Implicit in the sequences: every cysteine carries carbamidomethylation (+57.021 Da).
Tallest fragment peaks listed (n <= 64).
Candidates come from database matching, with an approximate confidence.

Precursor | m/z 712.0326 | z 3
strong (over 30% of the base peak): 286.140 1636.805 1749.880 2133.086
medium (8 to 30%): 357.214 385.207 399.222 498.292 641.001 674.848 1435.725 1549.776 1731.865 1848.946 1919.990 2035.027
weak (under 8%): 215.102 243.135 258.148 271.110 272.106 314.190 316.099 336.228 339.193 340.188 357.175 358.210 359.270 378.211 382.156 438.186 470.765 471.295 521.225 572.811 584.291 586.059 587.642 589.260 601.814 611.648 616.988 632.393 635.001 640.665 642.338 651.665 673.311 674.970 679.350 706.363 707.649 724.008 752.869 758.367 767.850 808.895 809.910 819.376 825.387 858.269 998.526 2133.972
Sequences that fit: {"VDAVLSNSFGFGGHNSSVIVK": 0.99}
PTMs: none
Matched intensity: 74%
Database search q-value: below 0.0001
From protein: 3-oxoacyl-[acyl-carrier-protein] synthase 2 (Amuc_1327, B2UKM8)
Location: 392-412
Organism: Akkermansia muciniphila
Order taken from the database: F9-G10, F11-G12, G13-N15, S16-V18, I19-K21
Ions assigned: b2 at 215.102; a3 at 258.148; b3 at 286.140; a4 at 357.214; y3 at 359.270; b4 at 385.207; internal-DAVL at 399.222; y9++ at 470.765; b5 at 498.292; y11++ at 572.811; y18+++ at 616.988; y6 at 632.393; y19+++ at 640.665; y19+++ M+1 at 641.001; y13++ at 674.848; precursor-NH3+++ at 706.363; y16-H2O++ at 809.910; y14 at 1435.725; y15 at 1549.776; y16 at 1636.805; y17-H2O at 1731.865; y17 at 1749.880; y18 at 1848.946; y19 at 1919.990; y20 at 2035.027

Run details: Biological source: Akkermansia muciniphila ATCC BAA-835. Cell pellets lysed in 8 M urea, reduced, FASP alkylation and trypsin digestion, C18 ZipTip desalting; nanoElute C18 (25 cm Aurora) separation on a timsTOF Pro in positive DDA-PASEF mode; spectral counting (NSAF) quantification. The sample: strain: ATCC BAA-835; treatment: monoculture; medium: BHI base medium; material: cell pellet; time: 24 h. Enzyme used for proteolysis: trypsin. Data were collected on timsTOF Pro.